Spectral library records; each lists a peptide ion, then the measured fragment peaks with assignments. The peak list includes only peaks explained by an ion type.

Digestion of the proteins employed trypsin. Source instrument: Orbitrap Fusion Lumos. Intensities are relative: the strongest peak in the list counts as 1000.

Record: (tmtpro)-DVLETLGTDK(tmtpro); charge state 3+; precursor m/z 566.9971
{305.215, 271} [whole tag] / {353.707, 307} [y4-H2O++] / {392.247, 244} [a1+] / {420.242, 352} [b1+] / {451.320, 1000} [y1+]
{519.309, 911} [b2+] / {632.394, 982} [b3+] / {667.395, 233} [y3+] / {724.414, 667} [y4+] / {761.436, 743} [b4+]
{844.473, 498} [b5-H2O+] / {862.481, 527} [b5+]
Chance of being right: 0.99

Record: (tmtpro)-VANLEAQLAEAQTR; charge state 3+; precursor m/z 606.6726
{158.092, 21} [y1-NH3+] / {175.119, 82} [y1+] / {183.076, 37} [internal EA-H2O] / {200.103, 93} [internal AQ] / {201.087, 33} [internal EA]
{243.134, 43} [internal LE] / {259.140, 33} [y2-NH3+] / {276.165, 45} [y2+] / {305.215, 19} [whole tag] / {313.187, 24} [internal AQL]
{376.287, 36} [a1+] / {387.199, 20} [y3-NH3+] / {404.227, 44} [y3+] / {404.282, 215} [b1+] / {475.262, 211} [y4+]
{475.320, 190} [b2+] / {561.368, 35} [a3+] / {572.337, 29} [b3-NH3+] / {586.293, 20} [y5-H2O+] / {587.277, 12} [y5-NH3+]
{589.362, 1000} [b3+] / {604.304, 253} [y5+] / {657.329, 16} [y6-H2O+] / {658.317, 22} [y6-NH3+] / {674.452, 45} [a4+]
{675.341, 642} [y6+] / {702.447, 393} [b4+] / {771.402, 14} [y7-NH3+] / {788.424, 300} [y7+] / {803.492, 29} [a5+]
{814.463, 15} [b5-NH3+] / {831.488, 236} [b5+] / {898.471, 14} [y8-H2O+] / {899.459, 80} [y8-NH3+] / {902.525, 135} [b6+]
{916.482, 133} [y8+] / {970.499, 18} [y9-NH3+] / {987.520, 170} [y9+] / {1030.580, 42} [b7+] / {1099.543, 10} [y10-NH3+]
{1116.568, 19} [y10+]
Chance of being right: 0.99

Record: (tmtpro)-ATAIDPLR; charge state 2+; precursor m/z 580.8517
{175.118, 146} [y1+] / {211.143, 12} [internal PL] / {271.175, 18} [y2-NH3+] / {305.214, 69} [whole tag] / {348.257, 14} [a1+]
{367.244, 33} [y3-H2O+] / {368.228, 85} [y3-NH3+] / {376.252, 57} [b1+] / {385.255, 1000} [y3+] / {477.299, 43} [b2+]
{483.254, 19} [y4-NH3+] / {548.336, 73} [b3+] / {661.419, 48} [b4+] / {758.433, 10} [b5-H2O+] / {776.446, 394} [b5+]
{785.448, 16} [y7+]
Chance of being right: 0.99

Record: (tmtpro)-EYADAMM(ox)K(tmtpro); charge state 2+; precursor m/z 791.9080
{305.214, 50} [whole tag] / {406.261, 40} [a1+] / {434.257, 177} [b1+] / {451.320, 115} [y1+] / {534.357, 104} [y2-CH4SO+]
{569.324, 56} [a2+] / {597.321, 91} [b2+] / {598.358, 41} [y2+] / {665.397, 61} [y3-CH4SO+] / {668.357, 75} [b3+]
{729.395, 32} [y3+] / {736.434, 141} [y4-CH4SO+] / {759.908, 1000} [prec-CH4SO++] / {783.383, 281} [b4+] / {800.432, 64} [y4+]
{826.422, 13} [a5+] / {851.463, 52} [y5-CH4SO+] / {854.420, 147} [b5+] / {915.456, 25} [y5+] / {922.497, 63} [y6-CH4SO+]
{957.467, 28} [a6+] / {985.460, 127} [b6+] / {1068.498, 53} [b7-CH4SO+] / {1085.560, 99} [y7-CH4SO+] / {1132.494, 18} [b7+]
{1149.556, 21} [y7+]
Chance of being right: 0.99

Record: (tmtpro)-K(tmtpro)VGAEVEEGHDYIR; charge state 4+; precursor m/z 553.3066
{110.071, 185} [H immonium] / {175.119, 153} [y1+] / {253.093, 48} [internal HD] / {271.176, 62} [y2-NH3+] / {288.203, 57} [y2+]
{305.215, 63} [whole tag] / {352.179, 228} [y5++] / {369.263, 80} [b1++] / {380.690, 126} [y6++] / {418.797, 81} [b2++]
{436.206, 63} [y7-H2O++] / {447.307, 174} [b3++] / {451.265, 351} [y3+] / {482.825, 371} [b4++] / {547.347, 1000} [b5++]
{566.292, 454} [y4+] / {587.320, 113} [b11+++] / {596.880, 311} [b6++] / {661.402, 240} [b7++] / {703.349, 138} [y5+]
{725.927, 68} [b8++] / {754.431, 131} [b9++] / {760.371, 351} [y6+] / {871.411, 37} [y7-H2O+] / {872.396, 33} [y7-NH3+]
{889.414, 223} [y7+] / {1000.455, 68} [y8-H2O+] / {1018.458, 233} [y8+] / {1117.534, 92} [y9+] / {1246.576, 35} [y10+]
{1374.634, 64} [y12+] / {1375.644, 65} [y12+ 13C] / {1473.689, 36} [y13+]
Chance of being right: 0.99